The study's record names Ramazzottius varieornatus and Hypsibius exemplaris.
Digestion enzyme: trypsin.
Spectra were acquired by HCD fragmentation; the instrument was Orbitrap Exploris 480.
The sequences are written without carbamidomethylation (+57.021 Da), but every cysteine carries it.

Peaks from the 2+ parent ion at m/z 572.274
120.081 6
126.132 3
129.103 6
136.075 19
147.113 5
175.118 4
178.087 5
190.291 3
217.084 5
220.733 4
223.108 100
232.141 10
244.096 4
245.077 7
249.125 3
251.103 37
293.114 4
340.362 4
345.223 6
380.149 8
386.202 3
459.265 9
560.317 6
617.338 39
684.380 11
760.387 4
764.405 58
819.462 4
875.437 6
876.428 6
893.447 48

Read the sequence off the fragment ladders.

Precursor: m/z 572.274; charge: 2+; neutral mass: 1142.533 Da.

y series, C-terminal end first, starting from the mass of water plus a proton (19.018):
y1 175.118: +156.100 = R
y2 232.141: +57.023 = G
y3 345.223: +113.082 = L/I
y4 459.265: +114.042 = N
y5 560.317: +101.052 = T
y6 617.338: +57.021 = G
y7 764.405: +147.067 = F
y8 893.447: +129.042 = E
Remaining mass between the last y ion and MH+: 250.09 = perhaps S + Y (order unknown)

b ladder (N-terminus first), start = proton (1.007):
b2 251.103: +250.096 = perhaps S + Y (order unknown)
b3 380.149: +129.046 = E

From these steps alone: [gap 250.096]EFGTNLGR. Read L as L or I.

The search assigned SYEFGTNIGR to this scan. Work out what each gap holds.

SY accounts for the 250.096 gap (calc. 250.095).
The peptide's calculated mass is 1142.536 Da.

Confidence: near certain, 99%
Fragment annotation:
120.081: immonium F
136.075: immonium Y
175.118: y1
223.108: a2
232.141: y2
251.103: b2
293.114: int YE
345.223: y3
380.149: b3
386.202: int GTNI
459.265: y4
560.317: y5
617.338: y6
764.405: y7
875.437: y8-H2O
876.428: y8-NH3
893.447: y8